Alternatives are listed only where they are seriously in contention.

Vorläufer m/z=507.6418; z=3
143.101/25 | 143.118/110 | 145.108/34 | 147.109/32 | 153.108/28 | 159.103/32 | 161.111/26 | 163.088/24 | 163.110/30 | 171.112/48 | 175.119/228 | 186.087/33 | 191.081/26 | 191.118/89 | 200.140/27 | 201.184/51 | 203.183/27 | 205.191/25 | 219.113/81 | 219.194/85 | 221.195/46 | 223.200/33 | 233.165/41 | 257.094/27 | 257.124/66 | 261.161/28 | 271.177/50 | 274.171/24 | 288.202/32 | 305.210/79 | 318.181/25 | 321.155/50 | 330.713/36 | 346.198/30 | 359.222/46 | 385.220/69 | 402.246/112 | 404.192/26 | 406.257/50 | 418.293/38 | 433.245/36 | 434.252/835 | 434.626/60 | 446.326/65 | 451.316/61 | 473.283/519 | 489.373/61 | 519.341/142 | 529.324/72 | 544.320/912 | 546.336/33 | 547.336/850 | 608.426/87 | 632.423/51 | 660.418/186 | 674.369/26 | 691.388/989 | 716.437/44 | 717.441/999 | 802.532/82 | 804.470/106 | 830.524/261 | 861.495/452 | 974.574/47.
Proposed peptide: (+304.21)-ELLGLFAANIR
Certainty: 0.99
Elemental formula: C63[13C]7H117N18[15N]O18; Calculated monoisotopic mass: 1519.9029 Da; Precursor error: +0.4 ppm; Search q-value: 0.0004; Source protein: Large ribosomal subunit protein uL6c (rpl6, A0T0J3); Measured neutral mass: 1519.904 Da
Interpreted peaks:
143.118  internal-LG-CO
171.112  internal-LG
175.119  y1
186.087  internal-AN
191.118  internal-FA-CO
219.113  internal-FA
233.165  internal-LF-CO
257.124  internal-AAN
261.161  internal-LF
271.177  y2-NH3
288.202  y2
305.210  whole tag
318.181  internal-GLF
346.198  y6²⁺
385.220  y3-NH3
402.246  y3
404.192  internal-FAAN
406.257  a1
434.252  b1
473.283  y4
519.341  a2
529.324  b2-H2O
544.320  y5
547.336  b2
632.423  a3
660.418  b3
674.369  y6-NH3
691.388  y6
717.441  b4
802.532  a5
804.470  y7
830.524  b5
861.495  y8
974.574  y9

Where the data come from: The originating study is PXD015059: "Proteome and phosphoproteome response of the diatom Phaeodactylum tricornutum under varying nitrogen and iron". The origin of the sample is Phaeodactylum tricornutum. The sample: material: cells. Protease for the digest: trypsin. Source instrument: LTQ Orbitrap Velos.